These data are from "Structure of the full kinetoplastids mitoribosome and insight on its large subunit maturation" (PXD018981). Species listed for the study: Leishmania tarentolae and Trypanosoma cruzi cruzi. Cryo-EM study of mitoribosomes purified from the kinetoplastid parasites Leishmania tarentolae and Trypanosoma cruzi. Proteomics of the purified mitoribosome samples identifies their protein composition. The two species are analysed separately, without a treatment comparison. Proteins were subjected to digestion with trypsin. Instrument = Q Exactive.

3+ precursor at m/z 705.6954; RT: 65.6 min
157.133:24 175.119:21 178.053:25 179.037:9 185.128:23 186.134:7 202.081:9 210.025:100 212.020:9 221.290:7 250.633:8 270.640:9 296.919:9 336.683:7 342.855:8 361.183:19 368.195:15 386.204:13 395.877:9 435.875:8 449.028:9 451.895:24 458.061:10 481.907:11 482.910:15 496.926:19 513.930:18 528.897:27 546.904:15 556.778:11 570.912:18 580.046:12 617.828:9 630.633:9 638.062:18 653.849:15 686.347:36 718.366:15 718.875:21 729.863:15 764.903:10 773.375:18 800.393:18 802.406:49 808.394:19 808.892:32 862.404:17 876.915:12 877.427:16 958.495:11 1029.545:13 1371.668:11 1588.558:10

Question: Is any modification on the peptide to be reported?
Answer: No, there is none to report.

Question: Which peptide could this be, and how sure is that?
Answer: LANSLASSPSGTAGVPKTDGER, probability 0.99

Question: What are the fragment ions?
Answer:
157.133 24 a_2
175.119 21 y_1
178.053 25 n/a
179.037 9 n/a
185.128 23 b_2
186.134 7 b_2 M+1
202.081 9 n/a
210.025 100 n/a
212.020 9 n/a
221.290 7 n/a
250.633 8 n/a
270.640 9 n/a
296.919 9 n/a
336.683 7 n/a
342.855 8 n/a
361.183 19 y_3
368.195 15 b_4-H2O
386.204 13 b_4
395.877 9 n/a
435.875 8 n/a
449.028 9 n/a
451.895 24 n/a
458.061 10 n/a
481.907 11 n/a
482.910 15 n/a
496.926 19 n/a
513.930 18 n/a
528.897 27 n/a
546.904 15 n/a
556.778 11 n/a
570.912 18 n/a
580.046 12 n/a
617.828 9 n/a
630.633 9 n/a
638.062 18 n/a
653.849 15 n/a
686.347 36 y_14^2+
718.366 15 n/a
718.875 21 n/a
729.863 15 y_15^2+
764.903 10 n/a
773.375 18 y_16^2+
800.393 18 n/a
802.406 49 y_7
808.394 19 n/a
808.892 32 y_17^2+
862.404 17 n/a
876.915 12 n/a
877.427 16 n/a
958.495 11 y_9
1029.545 13 n/a
1371.668 11 n/a
1588.558 10 n/a

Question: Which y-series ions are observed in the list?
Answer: y1, y3, y7, y9, y14, y15, y16 and y17.